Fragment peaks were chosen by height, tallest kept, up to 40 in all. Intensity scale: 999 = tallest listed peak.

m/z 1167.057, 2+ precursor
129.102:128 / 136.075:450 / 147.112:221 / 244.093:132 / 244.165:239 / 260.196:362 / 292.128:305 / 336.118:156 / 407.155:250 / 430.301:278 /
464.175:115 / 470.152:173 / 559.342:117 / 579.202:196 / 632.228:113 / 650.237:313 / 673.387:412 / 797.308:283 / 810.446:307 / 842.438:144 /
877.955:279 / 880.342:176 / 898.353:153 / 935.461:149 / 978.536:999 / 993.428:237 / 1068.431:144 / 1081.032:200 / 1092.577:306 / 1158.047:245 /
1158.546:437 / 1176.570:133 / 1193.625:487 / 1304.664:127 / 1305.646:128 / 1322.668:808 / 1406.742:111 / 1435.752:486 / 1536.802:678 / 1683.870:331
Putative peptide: GDYQDAFTIETNPAHNEGIIK
Assignment confidence: confident, 99%
PTMs: none
Formula: C102H153N27O36
Explained intensity: 93%
Bond coverage: 17 of 20
Protein match: Cadherin-5 (CDH5, P33151)
Organism: Homo sapiens
Order not shown by the fragments: G1-D2, P13-A14, G18-I19
Annotation: 147.112 y1, 260.196 y2, 430.301 y4, 559.342 y5, 673.387 y6, 810.446 y7, 978.536 y9, 1092.577 y10, 1193.625 y11, 1322.668 y12, 1435.752 y13, 1536.802 y14, 1683.870 y15, 842.438 y15^2, 877.955 y16^2, 935.461 y17^2, 1081.032 y19^2, 336.118 b3, 464.175 b4, 579.202 b5, 650.237 b6, 797.308 b7, 898.353 b8, 129.102 y1-18, 1304.664 y12-18, 1305.646 y12-17, 632.228 b6-18, 880.342 b8-18, 993.428 b9-18, 1158.047 precursor-18^2, 1158.546 precursor-17^2, 244.093 int. QD, 292.128 int. YQ, 407.155 int. DYQ, 136.075 imm(Y)

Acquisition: Derived from Homo sapiens. Proteins were digested with trypsin. The data were collected using HCD fragmentation.